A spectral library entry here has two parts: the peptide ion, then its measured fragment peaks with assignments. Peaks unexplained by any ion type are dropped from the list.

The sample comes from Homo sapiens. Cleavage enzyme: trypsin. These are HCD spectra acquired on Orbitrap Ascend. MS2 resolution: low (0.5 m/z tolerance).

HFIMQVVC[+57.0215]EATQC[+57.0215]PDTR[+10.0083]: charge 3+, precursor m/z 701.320
'185.09': 0.131 = y1 / '257.13': 0.183 = a2 /
'285.07': 0.332 = b2 / '286.16': 0.778 = y2 /
'380.18': 0.157 = b3-H2O / '398.19': 0.279 = b3 /
'428.15': 0.137 = b7 2+ / '444.17': 0.109 = y7 2+ /
'498.28': 0.419 = y4 / '529.36': 0.325 = b4 /
'629.36': 0.155 = a5 / '657.36': 0.800 = b5 /
'658.32': 0.727 = y5 / '728.45': 0.110 = a6 /
'756.44': 1.000 = b6 / '757.42': 0.139 = b6 iso1 /
'786.43': 0.453 = y6 / '855.51': 0.594 = b7 /
'887.51': 0.641 = y7 / '958.44': 0.409 = y8 /
'1015.54': 0.134 = b8 / '1069.51': 0.109 = y9-H2O /
'1087.58': 0.350 = y9 / '1229.52': 0.202 = y10-H2O /
'1247.51': 0.455 = y10 / '1346.56': 0.111 = y11
Probability correct: 99%

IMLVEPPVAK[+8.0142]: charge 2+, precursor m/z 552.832
'137.16': 0.159 = y1-H2O / '155.13': 0.264 = y1 /
'217.12': 0.596 = a2 / '226.17': 0.141 = y2 /
'245.04': 0.365 = b2 / '422.27': 0.156 = y4 /
'519.33': 1.000 = y5 / '648.49': 0.283 = y6 /
'747.46': 0.361 = y7 / '780.47': 0.423 = b7 /
'860.67': 0.659 = y8 / '991.58': 0.159 = y9
Probability correct: 99%

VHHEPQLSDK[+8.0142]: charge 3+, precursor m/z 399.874
'137.14': 1.000 = y1-H2O / '155.10': 0.458 = y1 /
'237.06': 0.316 = b2 / '270.12': 0.197 = y2 /
'300.50': 0.272 = b5 2+ / '357.15': 0.480 = y3 /
'374.14': 0.467 = b3 / '470.24': 0.368 = y4 /
'503.29': 0.348 = b4 / '695.42': 0.236 = y6
Probability correct: 99%